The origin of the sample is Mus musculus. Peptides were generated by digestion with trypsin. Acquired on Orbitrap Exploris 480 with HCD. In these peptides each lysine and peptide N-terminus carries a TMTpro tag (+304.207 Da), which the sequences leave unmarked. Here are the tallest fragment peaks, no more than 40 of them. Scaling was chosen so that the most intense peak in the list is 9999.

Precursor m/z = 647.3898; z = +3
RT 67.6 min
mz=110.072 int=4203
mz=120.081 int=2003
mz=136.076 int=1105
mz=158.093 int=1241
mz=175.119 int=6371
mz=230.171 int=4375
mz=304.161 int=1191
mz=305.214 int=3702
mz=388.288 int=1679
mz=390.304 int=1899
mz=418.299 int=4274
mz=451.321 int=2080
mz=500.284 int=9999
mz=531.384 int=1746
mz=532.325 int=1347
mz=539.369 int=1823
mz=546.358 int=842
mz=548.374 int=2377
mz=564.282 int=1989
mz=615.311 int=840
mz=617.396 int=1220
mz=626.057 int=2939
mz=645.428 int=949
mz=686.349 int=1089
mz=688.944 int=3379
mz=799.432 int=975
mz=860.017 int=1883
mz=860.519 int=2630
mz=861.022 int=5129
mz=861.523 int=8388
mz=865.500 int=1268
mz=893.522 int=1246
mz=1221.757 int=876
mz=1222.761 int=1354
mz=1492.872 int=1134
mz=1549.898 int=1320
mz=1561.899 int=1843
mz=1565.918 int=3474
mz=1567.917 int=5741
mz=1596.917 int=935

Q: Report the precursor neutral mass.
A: 1939.148 Da, from (m/z − 1.00728) × 3.

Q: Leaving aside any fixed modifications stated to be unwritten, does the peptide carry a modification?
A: Affirmative: oxidation on M9.

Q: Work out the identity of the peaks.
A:
  175.119 y1
  304.161 y2
  564.282 y4
  418.299 b1
  531.384 b2
  645.428 b3
  539.369 b4(2+)
  688.944 b7(2+)
  158.093 y1-17
  500.284 y4-64
  615.311 y5-64
  686.349 y6-64
  799.432 y7-64
  390.304 a1
  626.057 p-64(3+)
  305.214 intact tag

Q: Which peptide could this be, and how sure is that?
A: LLNKLADLM[+15.9949]ER
Assignment confidence: 99%

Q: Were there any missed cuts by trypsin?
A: The number of missed sites is 1: after K4.

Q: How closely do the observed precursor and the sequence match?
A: The error is +2.8 ppm, given a calculated m/z of 647.3880.